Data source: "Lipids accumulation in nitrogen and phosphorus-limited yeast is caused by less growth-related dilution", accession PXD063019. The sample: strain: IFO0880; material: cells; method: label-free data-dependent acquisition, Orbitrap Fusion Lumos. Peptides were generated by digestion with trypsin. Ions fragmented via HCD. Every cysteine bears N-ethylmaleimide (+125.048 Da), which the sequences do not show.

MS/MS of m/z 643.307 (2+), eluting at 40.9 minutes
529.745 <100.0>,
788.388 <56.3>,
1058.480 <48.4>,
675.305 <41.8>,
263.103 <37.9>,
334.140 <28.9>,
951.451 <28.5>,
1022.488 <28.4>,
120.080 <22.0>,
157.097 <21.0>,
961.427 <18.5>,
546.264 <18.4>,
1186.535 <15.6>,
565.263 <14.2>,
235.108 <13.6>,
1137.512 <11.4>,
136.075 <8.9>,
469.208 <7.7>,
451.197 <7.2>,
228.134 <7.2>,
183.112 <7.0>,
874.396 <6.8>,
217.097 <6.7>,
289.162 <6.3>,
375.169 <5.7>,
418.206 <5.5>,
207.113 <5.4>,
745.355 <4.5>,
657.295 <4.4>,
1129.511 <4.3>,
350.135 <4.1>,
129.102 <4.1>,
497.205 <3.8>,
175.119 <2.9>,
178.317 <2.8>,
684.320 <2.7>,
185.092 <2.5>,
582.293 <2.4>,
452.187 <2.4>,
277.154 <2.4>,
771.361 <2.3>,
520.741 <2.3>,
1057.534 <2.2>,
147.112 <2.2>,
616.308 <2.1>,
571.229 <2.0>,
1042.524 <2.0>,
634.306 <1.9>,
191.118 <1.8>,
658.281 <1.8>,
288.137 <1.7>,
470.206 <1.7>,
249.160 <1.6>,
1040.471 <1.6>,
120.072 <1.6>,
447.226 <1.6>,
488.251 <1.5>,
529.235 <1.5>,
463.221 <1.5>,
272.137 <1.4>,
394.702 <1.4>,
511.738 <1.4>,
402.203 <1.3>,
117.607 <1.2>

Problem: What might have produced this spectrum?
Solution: VGAPSEEQICK
Confidence in the match: 99%

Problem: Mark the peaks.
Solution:
y1	147.112
y2	375.169
y3	488.251
y4	616.308
y5	745.355
y6	874.396
y7	961.427
y8	1058.480
y8^2	529.745
y9	1129.511
y9^2	565.263
y10	1186.535
b2	157.097
b3	228.134
y8-H2O	1040.471
y8-H2O^2	520.741
a2	129.102
p-H2O^2	634.306
QIC internal	470.206
PSEEQI internal	684.320
Further peaks fit a co-eluting peptide: FDAYLEQENR, 2+, precursor 642.79. Ions: y1 175.119, b2 263.103, y2 289.162, b3 334.140, y3 418.206, b4 497.205, y4 546.264, y5 675.305, y6 788.388, y7 951.451, y8 1022.488, y9 1137.512